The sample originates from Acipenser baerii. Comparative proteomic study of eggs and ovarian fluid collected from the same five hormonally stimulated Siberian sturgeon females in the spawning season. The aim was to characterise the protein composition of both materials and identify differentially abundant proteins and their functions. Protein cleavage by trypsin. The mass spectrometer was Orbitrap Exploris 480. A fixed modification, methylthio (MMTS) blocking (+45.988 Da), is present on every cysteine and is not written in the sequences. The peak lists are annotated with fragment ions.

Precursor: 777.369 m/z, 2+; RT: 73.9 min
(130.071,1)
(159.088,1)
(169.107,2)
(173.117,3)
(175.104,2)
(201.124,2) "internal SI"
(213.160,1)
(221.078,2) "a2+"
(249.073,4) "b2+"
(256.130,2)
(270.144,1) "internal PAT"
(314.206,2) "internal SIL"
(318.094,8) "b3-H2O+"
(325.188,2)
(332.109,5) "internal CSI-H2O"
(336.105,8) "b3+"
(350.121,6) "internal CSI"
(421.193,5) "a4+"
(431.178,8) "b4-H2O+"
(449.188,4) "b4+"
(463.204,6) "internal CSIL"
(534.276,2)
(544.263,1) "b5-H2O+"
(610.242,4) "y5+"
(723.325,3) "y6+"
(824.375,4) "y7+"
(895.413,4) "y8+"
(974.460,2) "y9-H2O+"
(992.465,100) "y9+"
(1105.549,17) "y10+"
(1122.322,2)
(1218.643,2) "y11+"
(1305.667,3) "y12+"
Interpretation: VCSILPATLSAQCR
ID confidence: firm
Elemental formula: C63H112N18O19S4 | Share of listed intensity explained: 92% | Cleavages seen: 8 of 13 | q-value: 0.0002 | Observed mass: 1552.723 Da | Order not shown by the fragments: V1-C2, S10-R14